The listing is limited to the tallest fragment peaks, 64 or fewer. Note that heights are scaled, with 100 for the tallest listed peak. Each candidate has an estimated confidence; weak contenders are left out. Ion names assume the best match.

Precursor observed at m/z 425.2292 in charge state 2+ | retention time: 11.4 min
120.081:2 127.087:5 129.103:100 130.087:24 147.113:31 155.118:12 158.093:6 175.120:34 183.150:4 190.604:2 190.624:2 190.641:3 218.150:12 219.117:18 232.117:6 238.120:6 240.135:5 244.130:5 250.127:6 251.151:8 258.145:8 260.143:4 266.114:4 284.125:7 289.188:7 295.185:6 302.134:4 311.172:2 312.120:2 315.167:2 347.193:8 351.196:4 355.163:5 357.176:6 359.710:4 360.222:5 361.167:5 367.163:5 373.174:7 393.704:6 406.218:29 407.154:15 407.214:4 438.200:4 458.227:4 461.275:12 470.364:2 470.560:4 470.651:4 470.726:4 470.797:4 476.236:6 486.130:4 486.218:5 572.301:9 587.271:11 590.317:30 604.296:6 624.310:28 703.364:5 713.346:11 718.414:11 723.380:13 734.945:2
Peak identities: y1 +K at 147.113 | y3 +QM at 406.218 | b2 +DK at 244.130 | b5 +SLQ at 572.301 | y1-H2O at 129.103 | y1-NH3 at 130.087 | y2-H2O at 260.143
Rank 1: DKSLQMK - 35%; else KEGEKMK - 25%
Another sequence also explains some of the peaks.
Likely interfering peptide: M[Oxidation]VQEAEK (2+, m/z 425.70): y3 at 347.193 | y4 at 476.236 | y5 at 604.296 | y6 at 703.364

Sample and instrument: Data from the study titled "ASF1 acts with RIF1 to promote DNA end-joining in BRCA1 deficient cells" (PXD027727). Sample: Homo sapiens. The sample: strain: HEK293T; material: cells; genotype: SFB tag knock-in at endogenous RIF1 N-terminus; treatment: bait: SFB-RIF1; extract: soluble fraction, tandem affinity purification. Protein cleavage by trypsin. Mass spectrometer Q Exactive HF, fragmentation HCD.